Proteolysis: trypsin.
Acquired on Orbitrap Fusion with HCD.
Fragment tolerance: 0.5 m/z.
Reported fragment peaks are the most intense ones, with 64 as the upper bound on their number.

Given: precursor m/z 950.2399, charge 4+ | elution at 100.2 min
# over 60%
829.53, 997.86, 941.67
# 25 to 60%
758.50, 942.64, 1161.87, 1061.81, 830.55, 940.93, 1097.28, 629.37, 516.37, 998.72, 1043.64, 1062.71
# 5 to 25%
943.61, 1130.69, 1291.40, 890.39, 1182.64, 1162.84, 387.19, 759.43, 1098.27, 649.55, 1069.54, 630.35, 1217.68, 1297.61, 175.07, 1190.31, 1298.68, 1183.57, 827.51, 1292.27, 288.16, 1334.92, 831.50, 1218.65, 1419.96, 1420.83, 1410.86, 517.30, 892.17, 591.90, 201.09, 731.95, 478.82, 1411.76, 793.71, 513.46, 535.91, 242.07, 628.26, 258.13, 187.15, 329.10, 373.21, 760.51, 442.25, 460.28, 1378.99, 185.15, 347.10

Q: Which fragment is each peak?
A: 175.07: y1 +R, 288.16: y2 +L, 387.19: y3 +V, 516.37: y4 +E, 629.37: y5 +I, 758.50: y6 +E, 829.53: y7 +A, 942.64: y8 +L, 1043.64: y9 +T, 1130.69: y10 +S, 1217.68: y11 +S, 478.82: b8++, 1069.54: b9 +L, 1182.64: b10 +L, 591.90: b10++, 1297.61: b11 +D, 649.55: b11++, 1410.86: b12 +L, 940.93: b16++, 997.86: b17++ +I, 1061.81: b18++ +Q, 1097.28: b19++ +A, 731.95: b19+++, 1161.87: b20++ +E, 1190.31: b21++ +G, 1291.40: b23++ +SD, 1334.92: b24++ +S, 890.39: b24+++, 827.51: b7 or b14++, 1419.96: b26-H2O++ or y13, 517.30: y4 13C, 630.35: y5 13C, 759.43: y6 13C, 830.55: y7 13C, 943.61: y8 13C, 1183.57: b10 13C, 1218.65: y11 13C, 1298.68: b11 13C, 1411.76: b12 13C

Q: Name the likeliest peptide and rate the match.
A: NLQRAEDELLDLQDKVIQAEGSDSSTLAEIEVLR (prob. 99%)

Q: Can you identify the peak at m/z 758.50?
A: Peak at m/z 758.50, assigned y6: the last 6 residues (EIEVLR), charge 1+.

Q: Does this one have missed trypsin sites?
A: Yes, 2; the enzyme did not cut after R4 and K15.